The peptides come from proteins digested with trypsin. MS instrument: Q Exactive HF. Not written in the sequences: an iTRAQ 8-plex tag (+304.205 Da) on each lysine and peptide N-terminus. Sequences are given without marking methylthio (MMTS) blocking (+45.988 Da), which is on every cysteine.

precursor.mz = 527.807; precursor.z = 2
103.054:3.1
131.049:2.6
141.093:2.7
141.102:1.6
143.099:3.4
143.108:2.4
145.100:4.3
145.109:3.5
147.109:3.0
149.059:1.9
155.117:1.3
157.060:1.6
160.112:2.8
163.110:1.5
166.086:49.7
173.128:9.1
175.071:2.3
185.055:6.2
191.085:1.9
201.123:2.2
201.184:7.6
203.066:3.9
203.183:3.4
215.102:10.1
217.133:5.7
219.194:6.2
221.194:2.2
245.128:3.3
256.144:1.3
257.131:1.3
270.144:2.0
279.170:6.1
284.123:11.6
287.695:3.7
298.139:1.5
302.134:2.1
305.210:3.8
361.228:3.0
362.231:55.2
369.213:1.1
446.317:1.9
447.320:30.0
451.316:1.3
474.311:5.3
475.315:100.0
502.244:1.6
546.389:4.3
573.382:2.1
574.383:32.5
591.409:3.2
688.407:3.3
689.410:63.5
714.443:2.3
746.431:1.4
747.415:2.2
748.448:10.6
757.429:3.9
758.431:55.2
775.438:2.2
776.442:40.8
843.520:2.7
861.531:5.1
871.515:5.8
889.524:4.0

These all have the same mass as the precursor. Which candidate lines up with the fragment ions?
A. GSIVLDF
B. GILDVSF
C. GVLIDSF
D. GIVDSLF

(D)
The b and y ion matches total 3 for A, 4 for B, 4 for C and 8 for D.

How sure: 98%
Peak labels: {"y1 +F": 166.086, "y2 +L": 279.170, "b1 +G": 362.231, "b2 +I": 475.315, "b3 +V": 574.383, "b4 +D": 689.410, "b5 +S": 776.442, "b6 +L": 889.524, "b5-H2O": 758.431, "b6-H2O": 871.515, "a2": 447.320, "a3": 546.389, "a5": 748.448, "a6": 861.531, "int(SL-CO)": 173.128, "int(DS-CO)": 175.071, "int(DS-H2O)": 185.055, "int(SL)": 201.123, "int(DS)": 203.066, "int(VD)": 215.102, "int(VDS-H2O)": 284.123, "int(VDS)": 302.134, "whole tag": 305.210}